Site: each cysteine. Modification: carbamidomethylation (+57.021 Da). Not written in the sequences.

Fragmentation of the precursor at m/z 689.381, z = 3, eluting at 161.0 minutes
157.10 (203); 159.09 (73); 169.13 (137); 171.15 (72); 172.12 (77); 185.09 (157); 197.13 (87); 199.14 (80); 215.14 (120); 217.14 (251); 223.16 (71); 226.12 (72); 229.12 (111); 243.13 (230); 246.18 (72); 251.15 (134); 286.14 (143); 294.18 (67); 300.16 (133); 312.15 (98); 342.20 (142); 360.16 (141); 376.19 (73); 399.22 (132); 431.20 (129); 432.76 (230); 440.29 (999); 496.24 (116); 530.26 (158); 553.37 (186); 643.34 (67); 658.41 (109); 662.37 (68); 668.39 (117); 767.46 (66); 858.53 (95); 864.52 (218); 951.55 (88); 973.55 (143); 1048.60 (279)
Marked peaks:
| m/z | ion |
|---|---|
| 246.18 | y(2) |
| 440.29 | y(4) |
| 553.37 | y(5) |
| 668.39 | y(6) |
| 767.46 | y(7) |
| 864.52 | y(8) |
| 432.76 | y(8)²⁺ |
| 951.55 | y(9) |
| 1048.60 | y(10) |
| 360.16 | b(3) |
| 431.20 | b(4) |
| 530.26 | b(5) |
| 217.14 | a(2) |
| 157.10 | internal PS-CO |
| 169.13 | internal PV-CO |
| 185.09 | internal PS |
| 197.13 | internal PV |
| 229.12 | internal LD |
| 286.14 | internal DAV |
| 294.18 | internal PPV |
| 300.16 | internal LDA |
| 312.15 | internal PVD |
| 376.19 | internal IDF |
| 399.22 | internal LDAV |
| 496.24 | internal PSPVD |
Top candidate: MLDAVIDFLPSPVDIPPVK
Assignment confidence: secure, 99%
Alternatives: none found
Modifications: none
Formula: C97H156N20O27S
Monoisotopic mass: 2065.1170 Da
Share of listed intensity explained: 74%
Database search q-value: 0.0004
From protein: Elongation factor G 1 (fusA1, Q1LI29)
Residues whose order the peaks leave open: M1-D3, I6-L9, V18-K19
Probably mixed in: IEVVVAENQLDTVLDAIVK [z=3] - b(2) 243.13, b(3) 342.20, y(6) 658.41, y(8) 858.53, y(9) 973.55

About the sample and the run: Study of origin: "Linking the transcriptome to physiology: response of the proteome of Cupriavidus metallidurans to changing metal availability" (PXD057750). Taxon: Cupriavidus metallidurans CH34. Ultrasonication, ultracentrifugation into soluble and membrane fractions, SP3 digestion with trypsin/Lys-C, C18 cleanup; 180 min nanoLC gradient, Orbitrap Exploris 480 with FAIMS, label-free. Conditions of this sample: medium: Tris-buffered mineral salt medium with sodium gluconate. The digestion used trypsin. Spectra from Orbitrap Exploris 480, fragmentation method HCD.